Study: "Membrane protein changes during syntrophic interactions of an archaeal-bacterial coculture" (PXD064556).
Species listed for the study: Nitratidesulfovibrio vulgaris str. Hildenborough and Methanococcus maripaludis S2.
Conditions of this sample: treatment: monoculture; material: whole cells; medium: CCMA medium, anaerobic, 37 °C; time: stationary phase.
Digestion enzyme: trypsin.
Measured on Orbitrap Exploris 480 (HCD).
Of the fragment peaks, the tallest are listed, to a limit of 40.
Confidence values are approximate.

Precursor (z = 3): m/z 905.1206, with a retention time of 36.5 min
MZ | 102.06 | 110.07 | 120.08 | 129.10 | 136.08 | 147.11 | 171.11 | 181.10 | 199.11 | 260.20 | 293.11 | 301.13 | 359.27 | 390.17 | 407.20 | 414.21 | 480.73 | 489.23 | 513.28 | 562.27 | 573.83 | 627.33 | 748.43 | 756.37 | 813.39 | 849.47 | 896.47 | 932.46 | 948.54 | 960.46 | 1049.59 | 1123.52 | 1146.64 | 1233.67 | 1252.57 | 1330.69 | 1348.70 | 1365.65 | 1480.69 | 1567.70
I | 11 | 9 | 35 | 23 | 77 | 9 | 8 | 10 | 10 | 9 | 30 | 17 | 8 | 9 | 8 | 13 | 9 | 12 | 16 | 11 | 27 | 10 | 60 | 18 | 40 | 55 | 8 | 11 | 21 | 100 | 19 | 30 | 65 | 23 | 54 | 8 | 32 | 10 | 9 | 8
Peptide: HYIVNEGFYEIDSPTVTPYEVLK
Match confidence: very strong
Also possible: none found
Modifications: none; Calculated monoisotopic mass: 2712.3323 Da; Intensity explained: 97%; Backbone bonds with an ion: 19 of 22; Precursor neutral mass: 2712.340 Da
Fragment matches: b_8 at 960.46, imm(Y) at 136.08, y_10 at 1146.64, y_6 at 748.43, y_7 at 849.47, b_10 at 1252.57, b_7 at 813.39, imm(F) at 120.08, y_12 at 1348.70, b_9 at 1123.52, int YE at 293.11, y_10²⁺ at 573.83, y_1-H2O at 129.10, y_11 at 1233.67, y_8 at 948.54, y_9 at 1049.59, b_6 at 756.37, b_2 at 301.13, b_4 at 513.28, b_3 at 414.21, int PYEV at 489.23, a_8 at 932.46, imm(E) at 102.06, b_9²⁺ at 562.27, b_5 at 627.33, b_11 at 1365.65, int PT at 199.11, int PT-H2O at 181.10, y_1 at 147.11, y_2 at 260.20, imm(H) at 110.07, int PYE at 390.17, b_8²⁺ at 480.73, y_3 at 359.27, y_12-H2O at 1330.69, int PT-CO at 171.11, b_7²⁺ at 407.20